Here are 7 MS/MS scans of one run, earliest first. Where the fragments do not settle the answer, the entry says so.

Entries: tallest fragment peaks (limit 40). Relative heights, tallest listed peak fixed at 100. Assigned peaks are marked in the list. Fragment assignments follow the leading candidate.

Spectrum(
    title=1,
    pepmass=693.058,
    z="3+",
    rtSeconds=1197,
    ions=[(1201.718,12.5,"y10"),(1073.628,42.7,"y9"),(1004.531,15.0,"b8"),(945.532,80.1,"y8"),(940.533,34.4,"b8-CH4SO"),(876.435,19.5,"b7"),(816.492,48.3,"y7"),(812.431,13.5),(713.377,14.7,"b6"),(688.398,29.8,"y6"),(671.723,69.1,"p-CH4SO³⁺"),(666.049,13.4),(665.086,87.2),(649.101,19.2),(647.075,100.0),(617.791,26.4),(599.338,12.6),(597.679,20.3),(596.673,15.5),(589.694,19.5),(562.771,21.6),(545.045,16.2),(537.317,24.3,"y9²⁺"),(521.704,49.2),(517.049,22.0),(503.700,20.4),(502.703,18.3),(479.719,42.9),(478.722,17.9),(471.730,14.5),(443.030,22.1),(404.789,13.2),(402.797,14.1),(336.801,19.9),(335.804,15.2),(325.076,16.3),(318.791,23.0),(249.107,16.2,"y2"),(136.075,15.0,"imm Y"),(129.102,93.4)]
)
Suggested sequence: M[+15.9949]PVRNVYKKEKARVITE
Probability: 90%
Competing matches: nothing close
Calculated monoisotopic mass: 2076.1514 Da
Cleavages seen: 7 of 16
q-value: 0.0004
Species: Homo sapiens
Neutral mass: 2076.152 Da
Residues whose order the peaks leave open: M1-V6, A12-I15, T16-E17

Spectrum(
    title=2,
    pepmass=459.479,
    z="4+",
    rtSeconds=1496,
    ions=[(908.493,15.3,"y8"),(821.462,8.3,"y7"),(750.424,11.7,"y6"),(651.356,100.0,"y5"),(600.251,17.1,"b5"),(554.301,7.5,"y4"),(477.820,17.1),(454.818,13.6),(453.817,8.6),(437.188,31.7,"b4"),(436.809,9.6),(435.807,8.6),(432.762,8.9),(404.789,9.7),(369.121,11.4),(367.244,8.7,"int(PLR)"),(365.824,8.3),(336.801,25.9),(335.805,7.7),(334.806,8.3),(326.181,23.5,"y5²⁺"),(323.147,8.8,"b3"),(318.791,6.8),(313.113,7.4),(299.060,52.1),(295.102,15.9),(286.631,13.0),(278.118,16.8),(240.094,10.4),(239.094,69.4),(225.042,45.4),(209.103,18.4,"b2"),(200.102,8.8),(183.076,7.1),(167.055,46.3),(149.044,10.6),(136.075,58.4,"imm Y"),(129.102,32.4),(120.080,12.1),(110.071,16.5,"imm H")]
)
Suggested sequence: AHNNYQAQSAVPLRHE
Probability: 99%
Competing matches: nothing close
Calculated monoisotopic mass: 1833.8870 Da
Cleavages seen: 9 of 15
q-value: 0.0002
Species: Homo sapiens
Neutral mass: 1833.887 Da
Residues whose order the peaks leave open: A1-H2, Q6-Q8, L13-E16

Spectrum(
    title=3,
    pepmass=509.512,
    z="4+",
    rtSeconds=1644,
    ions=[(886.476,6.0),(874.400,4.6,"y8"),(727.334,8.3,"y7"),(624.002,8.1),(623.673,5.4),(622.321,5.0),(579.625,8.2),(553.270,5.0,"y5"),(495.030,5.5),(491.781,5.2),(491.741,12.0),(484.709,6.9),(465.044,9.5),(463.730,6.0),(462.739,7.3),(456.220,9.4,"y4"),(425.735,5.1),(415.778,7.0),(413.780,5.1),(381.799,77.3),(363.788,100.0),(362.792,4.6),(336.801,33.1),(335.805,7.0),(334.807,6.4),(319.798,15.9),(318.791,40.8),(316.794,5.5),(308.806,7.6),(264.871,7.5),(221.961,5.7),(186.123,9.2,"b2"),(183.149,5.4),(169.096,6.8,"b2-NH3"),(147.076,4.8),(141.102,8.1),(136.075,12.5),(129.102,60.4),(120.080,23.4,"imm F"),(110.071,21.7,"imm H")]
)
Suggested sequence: GKDKSKEFQLFSSPHGKD
Probability: 90%
Competing matches: nothing close
Calculated monoisotopic mass: 2034.0171 Da
Cleavages seen: 5 of 17
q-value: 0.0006
Species: Homo sapiens
Neutral mass: 2034.019 Da
Residues whose order the peaks leave open: G1-K2, D3-L10, H15-D18

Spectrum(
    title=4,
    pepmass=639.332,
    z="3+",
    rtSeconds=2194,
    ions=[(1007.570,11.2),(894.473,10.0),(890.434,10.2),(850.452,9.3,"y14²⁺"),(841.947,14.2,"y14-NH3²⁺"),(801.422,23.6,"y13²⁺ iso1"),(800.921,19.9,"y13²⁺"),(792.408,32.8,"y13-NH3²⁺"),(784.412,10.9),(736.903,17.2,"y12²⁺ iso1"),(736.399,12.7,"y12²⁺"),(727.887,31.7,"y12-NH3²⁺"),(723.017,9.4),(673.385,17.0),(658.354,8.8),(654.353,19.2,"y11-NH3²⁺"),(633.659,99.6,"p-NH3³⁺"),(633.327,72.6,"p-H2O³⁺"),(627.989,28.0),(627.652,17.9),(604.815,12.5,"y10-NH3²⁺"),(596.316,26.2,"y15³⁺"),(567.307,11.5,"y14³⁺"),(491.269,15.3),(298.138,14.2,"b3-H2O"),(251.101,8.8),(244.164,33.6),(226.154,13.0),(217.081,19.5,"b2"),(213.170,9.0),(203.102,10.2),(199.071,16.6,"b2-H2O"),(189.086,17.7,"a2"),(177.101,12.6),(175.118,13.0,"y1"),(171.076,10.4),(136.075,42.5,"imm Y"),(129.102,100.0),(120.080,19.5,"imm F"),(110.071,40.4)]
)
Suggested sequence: ESVEFVCKRGYRLSSR
Probability: 90%
Competing matches: nothing close
Calculated monoisotopic mass: 1914.9734 Da
Cleavages seen: 5 of 15
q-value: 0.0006
Species: Homo sapiens
Neutral mass: 1914.974 Da
Residues whose order the peaks leave open: F5-S15

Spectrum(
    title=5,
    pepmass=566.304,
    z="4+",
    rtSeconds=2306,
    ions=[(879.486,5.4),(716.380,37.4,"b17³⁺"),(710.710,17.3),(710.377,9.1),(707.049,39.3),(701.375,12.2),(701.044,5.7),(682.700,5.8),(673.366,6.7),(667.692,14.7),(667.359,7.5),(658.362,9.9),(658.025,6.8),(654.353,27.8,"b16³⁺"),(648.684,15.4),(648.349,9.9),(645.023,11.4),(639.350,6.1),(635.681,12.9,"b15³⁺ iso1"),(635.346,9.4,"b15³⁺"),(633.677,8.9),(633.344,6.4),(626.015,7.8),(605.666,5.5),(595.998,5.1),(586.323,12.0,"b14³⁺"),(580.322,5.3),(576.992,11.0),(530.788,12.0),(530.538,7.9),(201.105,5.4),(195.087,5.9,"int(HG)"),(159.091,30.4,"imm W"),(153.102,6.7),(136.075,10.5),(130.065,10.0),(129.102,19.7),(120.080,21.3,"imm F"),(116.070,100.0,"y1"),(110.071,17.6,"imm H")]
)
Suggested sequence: FSHSRWLRKVKHGHFGWP
Probability: 60%
Competing matches: nothing close
Neutral mass: 2261.187 Da

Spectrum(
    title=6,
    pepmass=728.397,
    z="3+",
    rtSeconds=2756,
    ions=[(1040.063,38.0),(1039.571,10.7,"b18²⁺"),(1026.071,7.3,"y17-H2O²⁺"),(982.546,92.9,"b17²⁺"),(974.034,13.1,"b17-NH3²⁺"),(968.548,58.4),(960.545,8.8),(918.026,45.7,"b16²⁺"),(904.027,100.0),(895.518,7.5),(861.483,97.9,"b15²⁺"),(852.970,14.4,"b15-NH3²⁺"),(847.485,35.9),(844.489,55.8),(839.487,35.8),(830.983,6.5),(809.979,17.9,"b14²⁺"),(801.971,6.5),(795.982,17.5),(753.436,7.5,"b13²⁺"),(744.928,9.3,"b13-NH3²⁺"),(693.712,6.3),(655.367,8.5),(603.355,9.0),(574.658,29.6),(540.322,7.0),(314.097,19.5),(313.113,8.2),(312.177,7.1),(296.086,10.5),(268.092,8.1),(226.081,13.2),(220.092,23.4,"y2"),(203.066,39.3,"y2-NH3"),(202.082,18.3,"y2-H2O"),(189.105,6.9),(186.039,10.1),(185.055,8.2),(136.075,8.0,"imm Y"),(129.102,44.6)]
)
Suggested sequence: GGKKLRVFVYRNSLCIENS
Probability: 90%
Competing matches: nothing close
Calculated monoisotopic mass: 2182.1681 Da
Cleavages seen: 6 of 18
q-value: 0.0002
Species: Homo sapiens
Neutral mass: 2182.169 Da
Residues whose order the peaks leave open: G1-S13

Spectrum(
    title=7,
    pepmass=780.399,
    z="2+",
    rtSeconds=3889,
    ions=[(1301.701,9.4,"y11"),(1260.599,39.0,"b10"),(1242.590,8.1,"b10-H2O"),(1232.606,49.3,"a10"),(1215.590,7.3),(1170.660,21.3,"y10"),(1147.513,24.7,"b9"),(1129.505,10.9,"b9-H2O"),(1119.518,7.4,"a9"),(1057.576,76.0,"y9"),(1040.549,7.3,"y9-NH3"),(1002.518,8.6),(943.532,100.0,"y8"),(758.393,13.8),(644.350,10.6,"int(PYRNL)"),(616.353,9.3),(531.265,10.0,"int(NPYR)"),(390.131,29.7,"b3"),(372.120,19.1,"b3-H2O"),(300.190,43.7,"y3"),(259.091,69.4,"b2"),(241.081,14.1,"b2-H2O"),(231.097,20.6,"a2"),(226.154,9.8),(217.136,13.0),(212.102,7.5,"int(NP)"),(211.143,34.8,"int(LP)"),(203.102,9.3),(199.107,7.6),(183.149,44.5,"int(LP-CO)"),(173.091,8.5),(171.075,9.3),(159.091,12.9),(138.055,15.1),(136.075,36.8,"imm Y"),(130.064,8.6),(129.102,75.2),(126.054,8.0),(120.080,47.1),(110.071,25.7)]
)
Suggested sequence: EEMINPYRNLPLA
Probability: 99%
Competing matches: nothing close
Calculated monoisotopic mass: 1558.7814 Da
Cleavages seen: 6 of 12
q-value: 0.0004
Species: Homo sapiens
Neutral mass: 1558.783 Da
Residues whose order the peaks leave open: P6-N9, P11-A13

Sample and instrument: Species: Homo sapiens. Experimental condition: material: tumor tissue; clinical group: clear cell renal cell carcinoma; extract: HLA class II peptides (Tü39 and L243 immunoprecipitation). Proteolytic digestion was not part of the sample preparation. MS2 spectra: HCD, acquired on LTQ Orbitrap.